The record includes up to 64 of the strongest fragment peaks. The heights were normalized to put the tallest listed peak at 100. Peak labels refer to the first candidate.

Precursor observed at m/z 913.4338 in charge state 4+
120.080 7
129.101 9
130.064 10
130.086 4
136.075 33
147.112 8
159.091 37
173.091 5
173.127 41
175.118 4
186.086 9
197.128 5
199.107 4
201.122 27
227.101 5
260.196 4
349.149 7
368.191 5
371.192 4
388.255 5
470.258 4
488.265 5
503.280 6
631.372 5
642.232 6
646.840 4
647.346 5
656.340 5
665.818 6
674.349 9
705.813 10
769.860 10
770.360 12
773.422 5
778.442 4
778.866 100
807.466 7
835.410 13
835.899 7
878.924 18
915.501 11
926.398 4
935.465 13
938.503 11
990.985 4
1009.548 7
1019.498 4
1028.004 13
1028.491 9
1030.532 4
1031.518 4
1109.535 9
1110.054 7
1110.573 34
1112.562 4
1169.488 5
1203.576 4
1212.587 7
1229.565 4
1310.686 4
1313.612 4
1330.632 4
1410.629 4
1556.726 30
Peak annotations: 120.08 F immonium | 129.10 y1-H2O | 130.09 y1-NH3 | 136.08 Y immonium | 147.11 y1 | 159.09 W immonium | 173.13 internal SL-CO | 186.09 internal GQ | 199.11 internal PE-CO | 201.12 internal SL | 227.10 internal PE | 260.20 y2 | 349.15 internal YGQ | 388.26 y3 | 470.26 b5-H2O | 488.27 b5 | 503.28 y4 | 631.37 y5 | 642.23 internal PENGED | 656.34 b6-H2O | 665.82 y11++ | 674.35 b6 | 769.86 y13-H2O++ | 770.36 y13-NH3++ | 773.42 b7 | 778.44 y6 | 778.87 y13++ | 835.41 y14++ | 878.92 y15++ | 915.50 y7 | 935.47 y16++ | 990.99 y17-NH3++ | 1019.50 y18-NH3++ | 1028.00 y18++ | 1030.53 y8 | 1109.54 y19++ | 1229.57 b12-H2O | 1313.61 y11-NH3 | 1330.63 y11 | 1556.73 y13
First choice: VSTSLWVNGESSWYGQLSIPENGEDHFKDQIK - 98%
Elemental formula: C163H240N42O54 | Theoretical neutral mass: 3649.7325 Da | Precursor mass error: -7.2 ppm | Explained intensity: 75% | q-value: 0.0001 | Observed mass: 3649.706 Da

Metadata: Cleavage enzyme: trypsin. The instrument in this experiment was Orbitrap Exploris 480; ions were fragmented by HCD.